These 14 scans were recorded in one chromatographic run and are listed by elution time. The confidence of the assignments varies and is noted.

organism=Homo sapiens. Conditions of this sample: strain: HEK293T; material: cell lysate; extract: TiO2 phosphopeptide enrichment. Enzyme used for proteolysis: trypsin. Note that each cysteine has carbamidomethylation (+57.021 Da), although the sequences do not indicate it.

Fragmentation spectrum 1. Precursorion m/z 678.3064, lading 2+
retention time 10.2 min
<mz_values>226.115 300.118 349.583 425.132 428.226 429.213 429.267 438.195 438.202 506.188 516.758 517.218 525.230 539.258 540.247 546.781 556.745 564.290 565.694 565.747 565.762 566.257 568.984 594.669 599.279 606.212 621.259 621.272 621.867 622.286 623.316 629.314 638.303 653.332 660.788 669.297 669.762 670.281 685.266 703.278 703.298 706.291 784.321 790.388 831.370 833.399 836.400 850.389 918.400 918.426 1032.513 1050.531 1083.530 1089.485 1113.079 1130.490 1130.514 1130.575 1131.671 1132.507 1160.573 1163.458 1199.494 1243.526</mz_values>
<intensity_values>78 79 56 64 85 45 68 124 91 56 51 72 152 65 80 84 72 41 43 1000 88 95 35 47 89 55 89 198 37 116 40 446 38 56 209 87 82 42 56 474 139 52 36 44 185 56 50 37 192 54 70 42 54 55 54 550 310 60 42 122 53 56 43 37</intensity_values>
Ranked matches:
- PQPDSKPTY[Phospho]SR, probability 0.75
- PQPDSKPTYS[Phospho]R, probability 0.20
Explained peaks under the best match: 703.28 is y5, 831.37 is y6 +K, 918.40 is y7 +S, 517.22 is y8++ +D, 1130.49 is y9 +P, 565.75 is y9++, 226.12 is b2 +PQ, 438.20 is b4 +PD, 525.23 is b5 +S, 653.33 is b6 +K, 685.27 is y5-H2O, 556.75 is y9-H2O++, 621.26 is y10-NH3++, 833.40 is b8-H2O, 1163.46 is b10-H2O, 629.31 is parent-H3PO4++, 669.30 is parent-H2O++, 300.12 is internal PDS

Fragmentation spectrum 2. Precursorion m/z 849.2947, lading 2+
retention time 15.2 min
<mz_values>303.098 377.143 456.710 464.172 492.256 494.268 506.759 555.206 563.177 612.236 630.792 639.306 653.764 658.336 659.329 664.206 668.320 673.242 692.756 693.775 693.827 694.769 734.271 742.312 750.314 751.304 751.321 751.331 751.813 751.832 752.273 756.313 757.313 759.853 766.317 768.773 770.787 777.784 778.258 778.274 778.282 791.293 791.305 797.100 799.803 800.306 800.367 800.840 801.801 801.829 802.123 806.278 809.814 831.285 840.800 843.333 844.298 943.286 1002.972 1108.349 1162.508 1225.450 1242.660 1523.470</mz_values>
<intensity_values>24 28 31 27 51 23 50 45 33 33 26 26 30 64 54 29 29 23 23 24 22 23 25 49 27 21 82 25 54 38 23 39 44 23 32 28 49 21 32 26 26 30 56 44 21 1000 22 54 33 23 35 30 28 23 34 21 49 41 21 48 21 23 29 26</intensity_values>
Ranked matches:
- S[Phospho]GSYSGRS[Phospho]PS[Phospho]PYGR, probability 0.30
- SGS[Phospho]YSGRS[Phospho]PS[Phospho]PYGR, probability 0.30
- S[Phospho]GSYS[Phospho]GRSPS[Phospho]PYGR, probability 0.10
- SGS[Phospho]YS[Phospho]GRSPS[Phospho]PYGR, probability 0.05
Explained peaks under the best match: 492.26 is y4, 756.31 is y6 +PS[Phospho], 612.24 is y10++, 693.78 is y11++ +Y, 1523.47 is b13, 658.34 is y6-H3PO4, 377.14 is b4-H3PO4, 464.17 is b5-H3PO4, 844.30 is b8-H3PO4, 1108.35 is b10-H3PO4, 800.31 is parent-H3PO4++

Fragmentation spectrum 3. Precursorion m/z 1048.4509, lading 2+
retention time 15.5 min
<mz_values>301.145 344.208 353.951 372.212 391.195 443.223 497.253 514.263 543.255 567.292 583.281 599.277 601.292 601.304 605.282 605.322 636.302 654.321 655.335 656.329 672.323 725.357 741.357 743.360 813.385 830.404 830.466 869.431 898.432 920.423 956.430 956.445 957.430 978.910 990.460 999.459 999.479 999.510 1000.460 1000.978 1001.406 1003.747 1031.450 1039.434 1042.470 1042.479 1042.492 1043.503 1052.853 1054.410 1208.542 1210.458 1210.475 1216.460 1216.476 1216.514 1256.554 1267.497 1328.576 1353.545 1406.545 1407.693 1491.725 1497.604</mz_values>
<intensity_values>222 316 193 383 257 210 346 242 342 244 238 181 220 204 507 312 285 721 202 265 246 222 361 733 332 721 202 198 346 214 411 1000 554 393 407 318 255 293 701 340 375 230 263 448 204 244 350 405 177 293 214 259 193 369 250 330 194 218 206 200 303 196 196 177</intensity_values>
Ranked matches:
- AASAAAASAASGS[Phospho]PGPGEGSAGGEK, probability 0.80
- AASAAAASAAS[Phospho]GSPGPGEGSAGGEK, probability 0.10
Explained peaks under the best match: 605.28 is y7, 1042.48 is y12, 1353.55 is y15 +SGS[Phospho], 301.15 is b4, 443.22 is b6 +AA, 514.26 is b7 +A, 601.29 is b8 +S, 672.32 is b9 +A, 743.36 is b10 +A, 830.40 is b11 +S, 1054.41 is b13 +GS[Phospho], 1406.55 is y16-H2O, 583.28 is b8-H2O, 654.32 is b9-H2O, 725.36 is b10-H2O, 956.45 is b13-H3PO4, 999.46 is parent-H3PO4++, 1039.43 is parent-H2O++

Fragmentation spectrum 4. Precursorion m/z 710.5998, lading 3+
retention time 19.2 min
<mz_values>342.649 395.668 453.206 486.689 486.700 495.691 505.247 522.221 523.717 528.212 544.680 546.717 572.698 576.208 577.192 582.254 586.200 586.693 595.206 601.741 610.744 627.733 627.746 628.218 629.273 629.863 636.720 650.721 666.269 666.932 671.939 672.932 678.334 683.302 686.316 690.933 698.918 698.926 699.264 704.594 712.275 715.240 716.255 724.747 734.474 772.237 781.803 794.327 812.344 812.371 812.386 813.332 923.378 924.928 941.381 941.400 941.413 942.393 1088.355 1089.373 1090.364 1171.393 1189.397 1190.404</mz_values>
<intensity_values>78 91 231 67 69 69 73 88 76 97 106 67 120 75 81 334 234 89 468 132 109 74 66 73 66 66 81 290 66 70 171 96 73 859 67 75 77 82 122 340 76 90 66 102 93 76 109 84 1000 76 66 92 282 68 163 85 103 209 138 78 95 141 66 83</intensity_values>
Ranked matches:
- KFNDS[Phospho]EGDDTEETEDYR, probability 0.90
Modified residues: phosphorylation on S5
Molecular formula: C83H121N22O42P
Calculated monoisotopic mass: 2128.7746 Da
Bond coverage: 7 of 16
Explained peaks: 453.21 is y3 +DYR, 582.25 is y4 +E, 683.30 is y5 +T, 812.34 is y6 +E, 941.38 is y7 +E, 505.25 is b4, 1088.36 is b9, 544.68 is b9++, 1189.40 is b10 +T, 595.21 is b10++, 666.27 is y5-NH3, 794.33 is y6-H2O, 923.38 is y7-H2O, 627.75 is y10-H2O++, 495.69 is b9-H3PO4++, 1171.39 is b10-H2O, 586.20 is b10-H2O++, 586.69 is b10-NH3++, 610.74 is b11-H3PO4++, 650.72 is b11-H2O++, 715.24 is b12-H2O++, 704.59 is parent-H2O+++, 1190.40 is b10 M+1

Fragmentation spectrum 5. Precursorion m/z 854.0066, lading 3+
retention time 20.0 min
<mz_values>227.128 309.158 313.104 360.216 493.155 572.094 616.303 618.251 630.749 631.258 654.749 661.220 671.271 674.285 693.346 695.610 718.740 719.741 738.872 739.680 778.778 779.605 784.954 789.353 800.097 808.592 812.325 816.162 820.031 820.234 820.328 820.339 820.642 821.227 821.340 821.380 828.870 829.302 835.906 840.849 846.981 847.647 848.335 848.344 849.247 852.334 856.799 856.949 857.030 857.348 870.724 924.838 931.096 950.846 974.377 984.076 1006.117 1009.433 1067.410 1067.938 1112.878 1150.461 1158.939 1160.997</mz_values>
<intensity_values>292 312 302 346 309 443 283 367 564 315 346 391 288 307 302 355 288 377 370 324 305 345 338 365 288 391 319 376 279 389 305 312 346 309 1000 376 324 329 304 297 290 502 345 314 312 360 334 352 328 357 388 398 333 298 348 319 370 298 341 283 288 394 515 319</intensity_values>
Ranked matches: no peptide assigned

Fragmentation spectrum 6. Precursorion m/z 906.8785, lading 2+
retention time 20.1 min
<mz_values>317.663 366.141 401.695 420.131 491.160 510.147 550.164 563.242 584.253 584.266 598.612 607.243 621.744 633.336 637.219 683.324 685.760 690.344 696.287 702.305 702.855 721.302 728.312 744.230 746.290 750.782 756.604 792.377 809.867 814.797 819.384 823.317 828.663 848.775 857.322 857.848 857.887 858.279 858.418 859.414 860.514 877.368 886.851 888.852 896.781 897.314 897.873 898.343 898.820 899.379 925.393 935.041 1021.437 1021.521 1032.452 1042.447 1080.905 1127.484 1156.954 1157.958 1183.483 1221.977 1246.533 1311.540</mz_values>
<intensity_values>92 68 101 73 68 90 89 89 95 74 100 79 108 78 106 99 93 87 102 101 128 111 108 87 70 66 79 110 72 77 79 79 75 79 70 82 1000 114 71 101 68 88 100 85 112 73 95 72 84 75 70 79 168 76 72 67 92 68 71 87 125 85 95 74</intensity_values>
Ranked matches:
- PEIEDVGS[Phospho]DEEEEKK, probability 0.75
Explained peaks: 584.25 is b5, 683.32 is b6 +V, 1032.45 is y9-H3PO4, 1246.53 is y11-H3PO4, 1311.54 is b12-H3PO4, 857.89 is parent-H3PO4++, 897.87 is parent-H2O++

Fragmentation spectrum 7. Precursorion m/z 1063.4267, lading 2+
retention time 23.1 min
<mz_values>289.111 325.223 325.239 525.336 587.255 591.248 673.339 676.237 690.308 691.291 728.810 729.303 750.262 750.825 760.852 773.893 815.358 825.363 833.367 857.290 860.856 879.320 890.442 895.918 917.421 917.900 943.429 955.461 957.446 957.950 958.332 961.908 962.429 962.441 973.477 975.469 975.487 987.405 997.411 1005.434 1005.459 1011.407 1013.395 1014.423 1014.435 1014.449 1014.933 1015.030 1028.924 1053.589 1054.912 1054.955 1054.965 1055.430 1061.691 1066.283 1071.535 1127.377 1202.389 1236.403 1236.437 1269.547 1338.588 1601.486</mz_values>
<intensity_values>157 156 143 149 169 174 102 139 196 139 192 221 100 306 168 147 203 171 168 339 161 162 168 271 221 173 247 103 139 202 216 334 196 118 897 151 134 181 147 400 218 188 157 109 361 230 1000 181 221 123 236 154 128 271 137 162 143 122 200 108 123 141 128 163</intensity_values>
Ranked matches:
- KPVTVS[Phospho]PTT[Phospho]PTS[Phospho]PTEGEAS, probability 0.85
Modified residues: phosphorylation on S6, phosphorylation on T9 and phosphorylation on S12
Molecular formula: C80H135N20O41P3
Calculated monoisotopic mass: 2124.8306 Da
Bond coverage: 5 of 18
Explained peaks: 857.29 is y8, 958.33 is y9 +T, 1236.40 is y11 +T[Phospho]P, 1601.49 is y14 +S[Phospho]PT, 325.22 is b3 +KPV, 525.34 is b5 +TV, 890.44 is b8 +S[Phospho]PT, 1269.55 is b11 +T[Phospho]PT, 973.48 is b9-H3PO4, 1338.59 is b12-H3PO4, 833.37 is b15-H3PO4++, 961.91 is b18-H3PO4++, 1014.44 is parent-H3PO4++, 1054.91 is parent-NH3++

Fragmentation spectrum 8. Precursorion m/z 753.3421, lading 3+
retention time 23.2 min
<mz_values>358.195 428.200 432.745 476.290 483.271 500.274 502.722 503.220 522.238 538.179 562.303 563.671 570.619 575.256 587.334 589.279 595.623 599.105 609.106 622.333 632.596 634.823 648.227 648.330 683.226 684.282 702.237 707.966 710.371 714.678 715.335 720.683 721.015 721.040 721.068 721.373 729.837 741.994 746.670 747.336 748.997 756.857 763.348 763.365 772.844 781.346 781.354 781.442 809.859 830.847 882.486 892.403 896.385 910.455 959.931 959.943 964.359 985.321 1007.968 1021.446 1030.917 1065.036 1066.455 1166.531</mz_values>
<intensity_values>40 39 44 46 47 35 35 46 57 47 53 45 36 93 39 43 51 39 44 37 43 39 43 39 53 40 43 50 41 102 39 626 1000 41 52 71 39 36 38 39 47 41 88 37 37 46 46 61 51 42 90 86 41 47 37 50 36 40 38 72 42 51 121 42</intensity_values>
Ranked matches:
- KLEEVLS[Phospho]TEGAEEN[Deamidated]GNSDKK, probability 0.80
Explained peaks: 648.33 is y6, 763.37 is y7 +N[Deamidated], 892.40 is y8 +E, 1021.45 is y9 +E, 575.26 is y11++ +GA, 500.27 is b4, 1166.53 is b10, 502.72 is y9-NH3++, 781.35 is y15-H3PO4++, 959.93 is y18-H3PO4++, 781.44 is b7-H3PO4, 882.49 is b8-H3PO4, 634.82 is b12-H3PO4++, 756.86 is b14-H3PO4++, 720.68 is parent-H3PO4+++, 747.34 is parent-H2O+++, 721.02 is parent-H3PO4+++ M+1

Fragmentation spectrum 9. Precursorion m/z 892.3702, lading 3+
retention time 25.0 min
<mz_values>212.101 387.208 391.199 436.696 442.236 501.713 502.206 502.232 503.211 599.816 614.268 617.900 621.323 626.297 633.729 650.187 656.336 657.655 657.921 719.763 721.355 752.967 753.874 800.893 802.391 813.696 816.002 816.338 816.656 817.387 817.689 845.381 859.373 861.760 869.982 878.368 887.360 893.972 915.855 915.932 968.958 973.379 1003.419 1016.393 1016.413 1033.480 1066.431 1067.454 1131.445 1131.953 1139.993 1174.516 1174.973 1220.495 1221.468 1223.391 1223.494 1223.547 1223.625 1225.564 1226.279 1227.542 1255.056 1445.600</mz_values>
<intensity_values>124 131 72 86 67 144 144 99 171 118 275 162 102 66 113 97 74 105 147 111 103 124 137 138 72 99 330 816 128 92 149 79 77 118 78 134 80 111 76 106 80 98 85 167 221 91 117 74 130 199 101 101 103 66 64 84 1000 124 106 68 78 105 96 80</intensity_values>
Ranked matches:
- TQPSMVSNPGSCSDPQPS[Phospho]PEMKPH, probability 0.80
Explained peaks: 501.71 is y8++, 1227.54 is y10 +PQ, 614.27 is y10++, 915.86 is y16++, 1016.39 is y18++ +SN, 1131.45 is y20++ +MV, 1174.97 is y21++ +S, 1223.49 is y22++ +P, 816.00 is y22+++, 845.38 is b8, 887.36 is y7-H2O, 1174.52 is y22-H3PO4++, 212.10 is b2-H2O, 626.30 is b6-H2O, 817.39 is a8, 502.23 is internal PSMVS, 816.34 is y22+++ M+1, 1131.95 is y20++ M+1

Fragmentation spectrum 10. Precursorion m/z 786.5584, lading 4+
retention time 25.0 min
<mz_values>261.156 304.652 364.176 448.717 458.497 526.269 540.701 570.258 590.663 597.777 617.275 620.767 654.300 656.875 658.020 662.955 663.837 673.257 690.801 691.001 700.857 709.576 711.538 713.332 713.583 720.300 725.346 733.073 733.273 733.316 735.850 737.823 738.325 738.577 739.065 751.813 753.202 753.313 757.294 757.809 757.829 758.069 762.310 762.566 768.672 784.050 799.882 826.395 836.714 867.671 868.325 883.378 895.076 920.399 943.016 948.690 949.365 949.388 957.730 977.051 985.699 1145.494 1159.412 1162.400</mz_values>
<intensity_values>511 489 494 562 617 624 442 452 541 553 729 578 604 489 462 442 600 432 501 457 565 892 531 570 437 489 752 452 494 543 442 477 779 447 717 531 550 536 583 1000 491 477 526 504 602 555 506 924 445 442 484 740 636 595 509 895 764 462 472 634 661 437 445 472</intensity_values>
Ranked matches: unknown

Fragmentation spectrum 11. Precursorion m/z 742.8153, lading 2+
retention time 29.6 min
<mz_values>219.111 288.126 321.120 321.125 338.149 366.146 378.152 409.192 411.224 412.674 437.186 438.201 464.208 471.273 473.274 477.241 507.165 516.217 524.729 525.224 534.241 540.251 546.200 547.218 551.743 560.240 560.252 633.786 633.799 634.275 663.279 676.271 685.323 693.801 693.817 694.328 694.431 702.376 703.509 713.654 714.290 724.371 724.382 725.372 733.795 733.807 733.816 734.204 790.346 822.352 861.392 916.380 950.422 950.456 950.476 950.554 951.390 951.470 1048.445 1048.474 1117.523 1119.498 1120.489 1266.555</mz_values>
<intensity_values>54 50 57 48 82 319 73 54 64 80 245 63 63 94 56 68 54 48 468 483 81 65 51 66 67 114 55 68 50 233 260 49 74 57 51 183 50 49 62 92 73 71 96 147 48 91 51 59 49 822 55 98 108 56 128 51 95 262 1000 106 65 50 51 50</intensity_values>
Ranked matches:
- SMFAPEPSS[Phospho]PGAAR, probability 0.75
- SMFAPEPS[Phospho]SPGAAR, probability 0.10
Explained peaks under the best match: 471.27 is y5, 822.35 is y8 +PSS[Phospho], 951.39 is y9 +E, 1048.45 is y10 +P, 524.73 is y10++, 1119.50 is y11 +A, 560.24 is y11++, 1266.56 is y12 +F, 633.79 is y12++, 366.15 is b3 +SMF, 437.19 is b4 +A, 534.24 is b5 +P, 663.28 is b6 +E, 724.37 is y8-H3PO4, 950.48 is y10-H3PO4, 551.74 is y11-NH3++, 516.22 is b5-H2O, 916.38 is b9-H3PO4, 338.15 is a3, 409.19 is a4, 693.82 is parent-H3PO4++, 733.81 is parent-H2O++

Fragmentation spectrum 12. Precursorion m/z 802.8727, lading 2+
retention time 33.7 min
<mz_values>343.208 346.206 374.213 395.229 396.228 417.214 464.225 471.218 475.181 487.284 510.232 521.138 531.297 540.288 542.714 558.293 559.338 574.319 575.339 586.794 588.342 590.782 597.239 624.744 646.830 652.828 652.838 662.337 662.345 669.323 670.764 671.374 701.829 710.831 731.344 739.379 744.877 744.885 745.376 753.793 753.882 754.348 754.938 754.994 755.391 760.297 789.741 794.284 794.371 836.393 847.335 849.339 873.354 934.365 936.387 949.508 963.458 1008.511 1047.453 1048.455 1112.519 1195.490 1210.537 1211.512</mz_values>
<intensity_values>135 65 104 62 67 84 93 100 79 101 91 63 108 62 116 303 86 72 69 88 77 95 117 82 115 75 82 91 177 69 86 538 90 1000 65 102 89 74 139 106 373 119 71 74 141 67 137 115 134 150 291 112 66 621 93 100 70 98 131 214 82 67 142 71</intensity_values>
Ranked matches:
- PSPIYISSYSS[Phospho]PAR, probability 0.90
- PSPIYISSYS[Phospho]SPAR, probability 0.10
Modified residues: phosphorylation on S11
Molecular formula: C69H106N17O25P
Calculated monoisotopic mass: 1603.7283 Da
Bond coverage: 9 of 13
Explained peaks under the best match: 343.21 is y3 +PAR, 597.24 is y5 +SS[Phospho], 760.30 is y6 +Y, 847.34 is y7 +S, 934.37 is y8 +S, 1047.45 is y9 +I, 710.83 is y12++ +PIY, 754.35 is y13++ +S, 395.23 is b4, 558.29 is b5 +Y, 671.37 is b6 +I, 1008.51 is b9 +SSY, 662.34 is y6-H3PO4, 836.39 is y8-H3PO4, 1112.52 is y10-H3PO4, 701.83 is y12-H2O++, 540.29 is b5-H2O, 753.88 is parent-H3PO4++, 794.37 is parent-NH3++

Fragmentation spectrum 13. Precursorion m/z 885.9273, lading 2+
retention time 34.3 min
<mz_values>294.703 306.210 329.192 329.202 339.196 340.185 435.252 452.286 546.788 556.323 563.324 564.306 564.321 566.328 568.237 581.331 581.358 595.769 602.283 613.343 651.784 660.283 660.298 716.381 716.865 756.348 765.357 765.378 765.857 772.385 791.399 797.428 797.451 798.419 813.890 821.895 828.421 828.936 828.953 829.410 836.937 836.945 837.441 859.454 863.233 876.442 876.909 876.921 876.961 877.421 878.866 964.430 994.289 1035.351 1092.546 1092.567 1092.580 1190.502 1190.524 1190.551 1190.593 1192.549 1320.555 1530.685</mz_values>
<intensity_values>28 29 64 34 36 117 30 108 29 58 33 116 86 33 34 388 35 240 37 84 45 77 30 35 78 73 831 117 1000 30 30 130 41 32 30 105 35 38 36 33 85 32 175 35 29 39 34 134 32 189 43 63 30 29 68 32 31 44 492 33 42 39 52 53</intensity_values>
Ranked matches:
- QLPLEPES[Phospho]PSGQVGPR, probability 0.98
Modified residues: phosphorylation on S8
Molecular formula: C73H120N21O28P
Calculated monoisotopic mass: 1769.8349 Da
Bond coverage: 10 of 15
Explained peaks: 329.19 is y3 +GPR, 556.32 is y5 +QV, 613.34 is y6 +G, 797.43 is y8 +PS, 964.43 is y9 +S[Phospho], 1190.52 is y11 +PE, 595.77 is y11++, 660.28 is y12++ +E, 765.36 is y14++ +PL, 821.90 is y15++ +L, 339.20 is b3 +QLP, 452.29 is b4 +L, 581.33 is b5 +E, 1092.55 is y11-H3PO4, 651.78 is y12-NH3++, 756.35 is y14-H2O++, 435.25 is b4-NH3, 563.32 is b5-H2O, 564.31 is b5-NH3, 876.44 is b8-H3PO4, 836.94 is parent-H3PO4++, 876.92 is parent-H2O++, 877.42 is parent-NH3++, 340.19 is internal PLE, 765.86 is y14++ M+1

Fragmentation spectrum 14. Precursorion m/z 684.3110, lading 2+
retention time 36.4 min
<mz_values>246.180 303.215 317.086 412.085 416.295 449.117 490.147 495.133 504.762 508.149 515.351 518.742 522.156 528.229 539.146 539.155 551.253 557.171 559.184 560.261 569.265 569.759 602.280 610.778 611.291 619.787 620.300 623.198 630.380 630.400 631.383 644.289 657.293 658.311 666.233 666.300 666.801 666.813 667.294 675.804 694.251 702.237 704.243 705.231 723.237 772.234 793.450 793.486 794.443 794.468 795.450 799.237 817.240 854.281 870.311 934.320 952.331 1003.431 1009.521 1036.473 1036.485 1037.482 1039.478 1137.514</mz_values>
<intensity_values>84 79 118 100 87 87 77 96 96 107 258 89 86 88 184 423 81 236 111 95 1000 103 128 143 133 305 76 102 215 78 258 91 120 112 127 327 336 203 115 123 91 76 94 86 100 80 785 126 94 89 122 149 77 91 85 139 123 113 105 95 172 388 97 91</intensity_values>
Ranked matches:
- ETTY[Phospho]YDVLGVK, probability 0.99
Modified residues: phosphorylation on Y4
Molecular formula: C59H91N12O23P
Calculated monoisotopic mass: 1366.6058 Da
Bond coverage: 8 of 10
Explained peaks: 246.18 is y2 +VK, 416.30 is y4 +LG, 515.35 is y5 +V, 630.38 is y6 +D, 793.45 is y7 +Y, 1036.47 is y8 +Y[Phospho], 518.74 is y8++, 1137.51 is y9 +T, 569.27 is y9++, 619.79 is y10++ +T, 952.33 is b7, 560.26 is y9-H2O++, 610.78 is y10-H2O++, 557.17 is b4-H2O, 934.32 is b7-H2O, 675.80 is parent-NH3++, 508.15 is internal TY[Phospho]Y